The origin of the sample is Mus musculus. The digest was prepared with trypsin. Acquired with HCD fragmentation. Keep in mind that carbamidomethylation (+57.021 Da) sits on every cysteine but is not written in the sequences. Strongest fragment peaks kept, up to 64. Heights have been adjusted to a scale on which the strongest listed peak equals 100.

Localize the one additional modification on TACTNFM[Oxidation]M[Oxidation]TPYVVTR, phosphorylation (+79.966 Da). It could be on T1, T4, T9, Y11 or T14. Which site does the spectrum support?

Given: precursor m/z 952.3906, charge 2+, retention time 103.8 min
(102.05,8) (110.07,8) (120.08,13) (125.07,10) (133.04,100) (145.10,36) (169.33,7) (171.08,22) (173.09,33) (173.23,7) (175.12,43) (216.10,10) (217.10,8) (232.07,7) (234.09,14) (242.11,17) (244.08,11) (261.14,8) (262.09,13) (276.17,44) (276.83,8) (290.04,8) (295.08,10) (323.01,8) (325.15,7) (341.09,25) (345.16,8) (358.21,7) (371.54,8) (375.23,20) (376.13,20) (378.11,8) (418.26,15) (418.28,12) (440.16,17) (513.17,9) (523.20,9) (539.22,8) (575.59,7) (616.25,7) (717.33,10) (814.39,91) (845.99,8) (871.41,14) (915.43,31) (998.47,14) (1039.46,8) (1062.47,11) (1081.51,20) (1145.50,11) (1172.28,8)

The site turns out to be Y11: TACTNFM[Oxidation]M[Oxidation]TPY[Phospho]VVTR. The signal assigned to y5 at 717.33 and y6 at 814.39 is compatible with Y11 and not with T9. The signal assigned to y2 at 276.17 and y3 at 375.23 is compatible with Y11 and not with T14. It is Y11, and not T4, that fits y6 at 814.39, y7 at 915.43 and y8 at 1062.47.

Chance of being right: 0.99
Marked peaks:
imm(F) 120.08
imm(C(cam)) 133.04
a2 145.10
b2 173.09
y1 175.12
y2 276.17
y3-17 358.21
y3 375.23
internal CTN 376.13
internal PY[Phospho]V 440.16
internal CTNF 523.20
internal PY[Phospho]VV 539.22
y5 717.33
y6 814.39
y7 915.43
y8-64 998.47
y8 1062.47
y9-64 1145.50